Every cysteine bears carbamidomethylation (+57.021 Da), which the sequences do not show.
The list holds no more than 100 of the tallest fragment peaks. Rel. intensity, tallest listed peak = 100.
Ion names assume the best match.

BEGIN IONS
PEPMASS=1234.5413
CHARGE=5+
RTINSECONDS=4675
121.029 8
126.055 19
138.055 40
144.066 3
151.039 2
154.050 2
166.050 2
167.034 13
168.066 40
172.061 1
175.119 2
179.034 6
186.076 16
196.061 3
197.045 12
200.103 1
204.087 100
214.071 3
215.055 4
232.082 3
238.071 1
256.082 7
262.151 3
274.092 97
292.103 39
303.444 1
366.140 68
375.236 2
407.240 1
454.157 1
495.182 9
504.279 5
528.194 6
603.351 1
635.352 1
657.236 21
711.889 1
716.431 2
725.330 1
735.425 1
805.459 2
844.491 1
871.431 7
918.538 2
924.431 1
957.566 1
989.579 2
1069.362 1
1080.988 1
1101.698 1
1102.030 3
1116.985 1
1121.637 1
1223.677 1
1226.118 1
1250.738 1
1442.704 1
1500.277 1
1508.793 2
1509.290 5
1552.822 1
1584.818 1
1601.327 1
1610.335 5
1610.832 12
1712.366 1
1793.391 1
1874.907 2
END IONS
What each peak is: [(138.055, "HexNAc fragment"), (144.066, "HexNAc fragment"), (168.066, "HexNAc-2H2O"), (175.119, "y1"), (186.076, "HexNAc-H2O"), (204.087, "HexNAc"), (262.151, "y2"), (274.092, "NeuAc-H2O"), (292.103, "NeuAc"), (366.140, "HexHexNAc"), (375.236, "y3"), (407.240, "b4"), (504.279, "y4"), (528.194, "Hex2HexNAc"), (603.351, "y5"), (635.352, "b6"), (657.236, "HexHexNAcNeuAc"), (711.889, "b14 2+"), (716.431, "y6"), (805.459, "b8"), (844.491, "y7"), (918.538, "b9"), (957.566, "y8"), (989.579, "b10"), (1508.793, "Y0 2+"), (1509.290, "Y0 2+ 13C"), (1610.335, "Y1 2+"), (1610.832, "Y1 2+ 13C")]
Peptide: VVHAVEVALATFNAESN[Glycan:HexNAc5Hex6NeuAc4]GSYLQLVEISR
Probability: 90%
Mods: an N-glycan of composition HexNAc5Hex6NeuAc4 on N17
Calculated mass: 6167.6620 Da
Cleavages seen: 14 of 27
Measured neutral mass: 6167.670 Da
Order not shown by the fragments: V1-A4, V5-E6, V7-A8, T11-A14, E15-Y20

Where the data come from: Species in the dataset: Homo sapiens and Mycobacterium tuberculosis H37Rv. Sample conditions: material: exhaled breath condensate; extract: total protein, trypsin digest. Proteins were digested with trypsin. The peptides were measured on Q Exactive HF-X.